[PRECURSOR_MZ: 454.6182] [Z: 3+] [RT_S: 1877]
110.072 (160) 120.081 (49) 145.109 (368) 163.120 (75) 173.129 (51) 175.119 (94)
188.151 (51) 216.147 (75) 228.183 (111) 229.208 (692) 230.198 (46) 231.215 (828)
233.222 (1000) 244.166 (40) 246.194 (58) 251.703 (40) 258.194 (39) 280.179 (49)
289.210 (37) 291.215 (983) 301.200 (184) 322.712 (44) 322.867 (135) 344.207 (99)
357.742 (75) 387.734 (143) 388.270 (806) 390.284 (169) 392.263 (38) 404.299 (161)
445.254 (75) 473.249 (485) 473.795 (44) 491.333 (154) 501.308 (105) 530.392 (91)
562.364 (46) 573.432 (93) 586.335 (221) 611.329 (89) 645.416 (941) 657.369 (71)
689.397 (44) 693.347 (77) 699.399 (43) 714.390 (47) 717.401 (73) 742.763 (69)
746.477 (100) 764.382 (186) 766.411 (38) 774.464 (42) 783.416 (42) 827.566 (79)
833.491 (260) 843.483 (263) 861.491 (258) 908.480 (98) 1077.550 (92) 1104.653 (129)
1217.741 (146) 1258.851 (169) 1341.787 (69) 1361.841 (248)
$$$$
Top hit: [+144.1021]-IK[+144.1021]DESLPK[+144.1021]
Match confidence: 0.99
Calculated mass: 1360.8291 Da
Precursor error: +2.7 ppm
Precursor neutral mass: 1360.833 Da
Stretches of unproven order: none
Assigned peaks: 145.109 = tag ion; 230.198 = a1; 258.194 = b1; 291.215 = y1; 387.734 = b4²⁺; 388.270 = y2; 530.392 = b2; 645.416 = b3; 774.464 = b4; 843.483 = b5-H2O; 861.491 = b5; 1104.653 = y7; 1361.841 = p

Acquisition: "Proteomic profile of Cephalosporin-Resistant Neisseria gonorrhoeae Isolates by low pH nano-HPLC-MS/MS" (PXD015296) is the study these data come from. Sample species: Neisseria gonorrhoeae. Conditions of this sample: material: cells; medium: GC agar; time: 20 h growth; extract: whole-cell lysate, tryptic peptides; itraq channels: reference strain ATCC 49226 (114) and three cephalosporin-resistant clinical isolates (115, 116, 117). Digestion protease: trypsin. Spectra from Q Exactive.